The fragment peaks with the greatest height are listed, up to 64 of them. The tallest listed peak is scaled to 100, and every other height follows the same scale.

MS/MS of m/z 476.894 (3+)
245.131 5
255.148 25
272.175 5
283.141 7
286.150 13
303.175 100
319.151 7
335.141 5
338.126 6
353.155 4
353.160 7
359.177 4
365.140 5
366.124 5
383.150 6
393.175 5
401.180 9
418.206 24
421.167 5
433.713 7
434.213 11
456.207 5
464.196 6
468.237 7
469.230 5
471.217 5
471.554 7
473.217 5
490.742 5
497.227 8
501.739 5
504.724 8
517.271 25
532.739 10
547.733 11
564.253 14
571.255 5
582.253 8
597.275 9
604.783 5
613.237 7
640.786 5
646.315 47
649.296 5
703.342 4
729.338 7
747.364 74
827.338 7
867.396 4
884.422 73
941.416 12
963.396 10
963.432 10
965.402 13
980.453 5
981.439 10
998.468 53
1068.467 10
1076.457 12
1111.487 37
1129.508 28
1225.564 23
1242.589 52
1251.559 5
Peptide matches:
1) WLMNHTEVDQR (prob. 0.99)
Mods: none | Formula: C61H93N19O19S | Monoisotopic mass: 1427.6616 Da | Bonds covered: 9 of 10 | From protein: N-formimino-L-glutamate deiminase (CCNA_01012, A0A0H3C6Y1) | Protein positions: 262-272 | Residues the ladder does not order: Q10-R11
Peak labels: 303.18 is y2, 747.36 is y6, 884.42 is y7, 998.47 is y8, 1242.59 is y10, 646.32 is y5, 1111.49 is y9-H2O, 1129.51 is y9, 517.27 is y4, 418.21 is y3, 1225.56 is y10-NH3, 286.15 is y2-NH3, 981.44 is y8-NH3, 401.18 is y3-NH3, 497.23 is b8-H2O++, 471.55 is precursor-NH3+++ 13C, 433.71 is y7-H2O++, 383.15 is internal MNH, 245.13 is internal LM, 471.22 is precursor-NH3+++, 980.45 is y8-H2O, 272.18 is a2, 867.40 is y7-NH3, 353.16 is internal NHT, 359.18 is internal LMN

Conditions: The sample comes from Caulobacter vibrioides NA1000. Recorded for this sample: strain: NA1000; material: whole cells. The digesting enzyme was trypsin. MS/MS acquired on timsTOF Pro.